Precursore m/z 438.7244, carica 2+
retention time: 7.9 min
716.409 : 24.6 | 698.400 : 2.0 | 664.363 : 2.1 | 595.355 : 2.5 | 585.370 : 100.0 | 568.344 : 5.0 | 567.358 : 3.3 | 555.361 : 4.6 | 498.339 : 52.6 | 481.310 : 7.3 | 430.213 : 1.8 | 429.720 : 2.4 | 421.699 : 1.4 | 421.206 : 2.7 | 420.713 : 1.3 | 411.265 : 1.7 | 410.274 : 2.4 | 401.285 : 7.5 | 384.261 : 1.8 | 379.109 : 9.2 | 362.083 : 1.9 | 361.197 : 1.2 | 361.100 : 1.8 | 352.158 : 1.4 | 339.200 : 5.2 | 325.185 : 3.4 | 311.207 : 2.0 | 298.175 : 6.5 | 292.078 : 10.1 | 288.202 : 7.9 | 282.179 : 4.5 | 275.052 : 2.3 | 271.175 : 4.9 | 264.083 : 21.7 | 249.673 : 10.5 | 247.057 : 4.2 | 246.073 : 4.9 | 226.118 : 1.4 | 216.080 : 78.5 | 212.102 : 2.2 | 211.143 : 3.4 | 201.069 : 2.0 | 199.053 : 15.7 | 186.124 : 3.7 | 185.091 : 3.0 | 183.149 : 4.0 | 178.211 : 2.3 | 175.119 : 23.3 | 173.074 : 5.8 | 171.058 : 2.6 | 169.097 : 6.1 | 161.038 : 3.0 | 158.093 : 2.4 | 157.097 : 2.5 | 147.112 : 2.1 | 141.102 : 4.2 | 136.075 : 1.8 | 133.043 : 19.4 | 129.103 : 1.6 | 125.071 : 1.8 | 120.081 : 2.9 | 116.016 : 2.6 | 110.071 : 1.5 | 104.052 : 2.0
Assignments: y5 585.370; y4 498.339; y6 716.409; y1 175.119; a2 264.083; a1 133.043; y4^2+ 249.673; b2 292.078; b3 379.109; y2 288.202; y3 401.285; y4-NH3 481.310; internal SPL 298.175; y5-NH3 568.344; y2-NH3 271.175; internal PL-CO 183.149; internal PL 211.143; y5-H2O 567.358; internal SP 185.091; internal SP-CO 157.097; y1-NH3 158.093; parent-H2O^2+ 429.720; y6-H2O 698.400; imm M 104.052; b3-H2O 361.100; parent-NH3^2+ 430.213; y3-NH3 384.261
Proposed peptide: C(+57.02)MSPLLR
Est. probability: 99%
Alternative assignments: none
Mods: carbamidomethylation on C1
Formula: C36H65N11O10S2
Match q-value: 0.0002
Precursor neutral mass: 875.434 Da
Order not fixed by the main ion series: none

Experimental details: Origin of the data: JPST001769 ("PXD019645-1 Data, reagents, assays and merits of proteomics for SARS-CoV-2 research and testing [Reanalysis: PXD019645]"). The digestion used trypsin. The mass spectrometer used for acquisition was Orbitrap Fusion Lumos.